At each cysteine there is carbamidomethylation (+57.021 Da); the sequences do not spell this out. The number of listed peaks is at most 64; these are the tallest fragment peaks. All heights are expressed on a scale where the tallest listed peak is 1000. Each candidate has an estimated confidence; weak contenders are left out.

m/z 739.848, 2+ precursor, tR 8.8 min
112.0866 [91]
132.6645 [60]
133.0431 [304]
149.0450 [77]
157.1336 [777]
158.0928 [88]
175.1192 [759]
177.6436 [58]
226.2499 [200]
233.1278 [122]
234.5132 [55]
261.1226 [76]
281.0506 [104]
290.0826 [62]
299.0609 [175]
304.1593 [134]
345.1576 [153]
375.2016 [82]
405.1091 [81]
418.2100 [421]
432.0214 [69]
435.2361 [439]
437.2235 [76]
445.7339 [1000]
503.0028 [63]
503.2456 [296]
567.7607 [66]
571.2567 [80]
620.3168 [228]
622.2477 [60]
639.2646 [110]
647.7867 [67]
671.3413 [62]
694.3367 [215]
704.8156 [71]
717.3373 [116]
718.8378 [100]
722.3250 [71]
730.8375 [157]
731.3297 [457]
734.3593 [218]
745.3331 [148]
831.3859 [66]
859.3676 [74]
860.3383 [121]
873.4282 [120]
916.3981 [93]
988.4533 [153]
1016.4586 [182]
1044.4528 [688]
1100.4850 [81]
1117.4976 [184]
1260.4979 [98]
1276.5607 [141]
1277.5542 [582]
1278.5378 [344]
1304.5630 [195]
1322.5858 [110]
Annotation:
y1 +R: 175.1192
y3 +PY: 435.2361
y5 +GQ: 620.3168
y6 +N: 734.3593
y7(2+) +R: 445.7339
y8(2+) +D: 503.2456
y9(2+) +E: 567.7607
y10(2+) +C: 647.7867
b3 +AIC: 345.1576
b6 +EDR: 745.3331
b7 +N: 859.3676
b8 +G: 916.3981
b9 +Q: 1044.4528
b10(2+) +P: 571.2567
b11 +Y: 1304.5630
y1-NH3: 158.0928
y3-NH3: 418.2100
y6-NH3: 717.3373
y7-NH3: 873.4282
y7-NH3(2+): 437.2235
y8-NH3: 988.4533
y9-NH3: 1117.4976
y10-H2O: 1276.5607
y10-NH3: 1277.5542
y10-NH3(2+): 639.2646
a2: 157.1336
a9: 1016.4586
p-H2O(2+): 730.8375
p-NH3(2+): 731.3297
int(PY-CO): 233.1278
int(PY): 261.1226
int(CE): 290.0826
int(CED): 405.1091
immonium R-NH3: 112.0866
immonium C(cam): 133.0431
ID: AICEDRNGQPYR
Certainty: 0.90
PTMs: only the fixed ones
Formula: C60H95N21O21S
Matched intensity: 78%
Cleavages seen: 10 of 11
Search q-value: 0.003
Observed mass: 1477.681 Da
Stretches of unproven order: A1-I2

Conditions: Proteolysis: trypsin. Mass spectrometer: Orbitrap Exploris 480.